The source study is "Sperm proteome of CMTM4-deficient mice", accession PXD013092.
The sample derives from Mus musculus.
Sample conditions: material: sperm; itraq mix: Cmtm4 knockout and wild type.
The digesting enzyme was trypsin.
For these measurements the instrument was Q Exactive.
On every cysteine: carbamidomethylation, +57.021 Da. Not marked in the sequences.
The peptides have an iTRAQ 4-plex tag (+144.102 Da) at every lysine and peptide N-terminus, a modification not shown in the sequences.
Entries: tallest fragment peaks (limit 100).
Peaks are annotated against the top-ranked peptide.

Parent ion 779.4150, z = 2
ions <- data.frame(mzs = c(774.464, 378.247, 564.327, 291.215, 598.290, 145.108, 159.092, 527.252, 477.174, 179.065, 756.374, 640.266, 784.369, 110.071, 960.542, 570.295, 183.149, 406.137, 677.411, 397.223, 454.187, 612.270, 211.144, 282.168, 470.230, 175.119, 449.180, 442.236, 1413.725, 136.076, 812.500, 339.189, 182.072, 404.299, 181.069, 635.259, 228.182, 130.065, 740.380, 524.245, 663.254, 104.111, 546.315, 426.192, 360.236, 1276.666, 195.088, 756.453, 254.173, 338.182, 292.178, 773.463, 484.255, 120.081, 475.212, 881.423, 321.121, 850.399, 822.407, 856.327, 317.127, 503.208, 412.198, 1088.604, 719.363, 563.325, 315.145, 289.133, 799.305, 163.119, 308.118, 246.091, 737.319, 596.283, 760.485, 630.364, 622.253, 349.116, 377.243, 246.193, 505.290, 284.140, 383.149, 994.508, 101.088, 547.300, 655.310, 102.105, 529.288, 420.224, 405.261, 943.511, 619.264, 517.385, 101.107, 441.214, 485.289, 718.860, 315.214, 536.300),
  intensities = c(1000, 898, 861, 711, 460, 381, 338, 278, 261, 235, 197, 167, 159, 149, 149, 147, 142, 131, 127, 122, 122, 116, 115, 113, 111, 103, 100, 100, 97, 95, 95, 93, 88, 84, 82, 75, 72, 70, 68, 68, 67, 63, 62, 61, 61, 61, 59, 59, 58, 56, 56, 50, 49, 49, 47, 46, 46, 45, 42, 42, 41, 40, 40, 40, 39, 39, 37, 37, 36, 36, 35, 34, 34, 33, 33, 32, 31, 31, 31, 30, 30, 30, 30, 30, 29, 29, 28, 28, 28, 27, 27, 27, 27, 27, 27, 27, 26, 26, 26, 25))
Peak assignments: 110.07 immonium H; 145.11 tag ion; 159.09 immonium W; 183.15 internal PI-CO; 211.14 internal PI; 246.09 internal GMG; 254.17 a1; 282.17 b1; 284.14 internal WP; 291.22 y1; 315.15 internal GAW; 317.13 internal GMGA; 339.19 b2; 360.24 y2-H2O; 378.25 y2; 397.22 internal WPI; 412.20 internal GAWP; 441.21 b7++; 442.24 a3; 470.23 b3; 484.26 internal PIWS; 527.25 b4; 546.32 y3-H2O; 547.30 y3-NH3; 564.33 y3; 570.30 a5; 598.29 b5; 677.41 y4; 756.37 a6; 756.45 y5-H2O; 774.46 y5; 784.37 b6; 881.42 b7; 943.51 y6-NH3; 960.54 y6; 994.51 b8; 1088.60 y8; 1276.67 y10
Leading candidate: HGMGAWPIWSK
Conf.: 99%
Other possibilities: n/a
Error: -0.7 ppm
Bond coverage: 10 of 10
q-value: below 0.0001
From protein: Lysozyme-like protein 4 (Lyzl4, Q9D925)
Species: Mus musculus
Observed mass: 1556.815 Da
Order taken from the database: none